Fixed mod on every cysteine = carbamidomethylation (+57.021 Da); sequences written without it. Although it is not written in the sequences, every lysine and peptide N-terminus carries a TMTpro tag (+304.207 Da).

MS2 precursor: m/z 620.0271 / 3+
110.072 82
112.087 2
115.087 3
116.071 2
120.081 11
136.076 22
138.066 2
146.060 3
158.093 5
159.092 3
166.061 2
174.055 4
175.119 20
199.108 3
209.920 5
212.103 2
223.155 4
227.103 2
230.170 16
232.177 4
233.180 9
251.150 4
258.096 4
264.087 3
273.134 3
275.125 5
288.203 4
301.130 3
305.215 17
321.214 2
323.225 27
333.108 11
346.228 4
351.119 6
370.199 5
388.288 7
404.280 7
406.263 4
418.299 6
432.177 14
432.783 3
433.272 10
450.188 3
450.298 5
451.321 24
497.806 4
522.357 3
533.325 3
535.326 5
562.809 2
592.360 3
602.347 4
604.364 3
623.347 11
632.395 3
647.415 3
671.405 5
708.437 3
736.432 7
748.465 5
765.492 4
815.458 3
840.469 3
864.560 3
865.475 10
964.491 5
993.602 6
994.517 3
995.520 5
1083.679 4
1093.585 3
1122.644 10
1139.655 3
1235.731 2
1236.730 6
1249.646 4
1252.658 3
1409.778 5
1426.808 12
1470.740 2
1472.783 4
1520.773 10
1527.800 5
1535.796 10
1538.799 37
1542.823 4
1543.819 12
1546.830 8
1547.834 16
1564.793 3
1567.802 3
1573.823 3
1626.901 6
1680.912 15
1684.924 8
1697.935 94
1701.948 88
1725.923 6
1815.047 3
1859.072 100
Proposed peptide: QW(+3.99)IEEVTGKR
Reliability: 0.40
Next best: none in contention
Assignments: 175.119 y(1), 765.492 y(4), 864.560 y(5), 432.783 y(5) 2+, 993.602 y(6), 1122.644 y(7), 1235.731 y(8), 433.272 b(1), 623.347 b(2), 736.432 b(3), 865.475 b(4), 994.517 b(5), 1093.585 b(6), 158.093 y(1)-NH3, 647.415 y(3)-NH3, 748.465 y(4)-NH3, 708.437 a(3), 112.087 R-NH3 immonium, 159.092 W immonium, 305.215 tag ion

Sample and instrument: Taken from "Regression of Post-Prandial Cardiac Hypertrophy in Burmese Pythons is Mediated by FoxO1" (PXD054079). Organism of origin: Python bivittatus. Ventricle lysed in SDS buffer, reduced/alkylated, SP3 digestion with Lys-C/trypsin, TMTpro 16-plex labelling, high-pH reversed-phase fractionation into 12 fractions, nano C18 LC on Q Exactive HF-X, HCD MS2 data-dependent top-15. The sample: material: heart ventricle tissue; mixed: pooled feeding timepoints (TMT multiplex). The digest was prepared with trypsin. The peptides were measured on Q Exactive HF-X. Peaks come from MaxQuant's processed lists, in which most multiply charged fragments are given as 1+.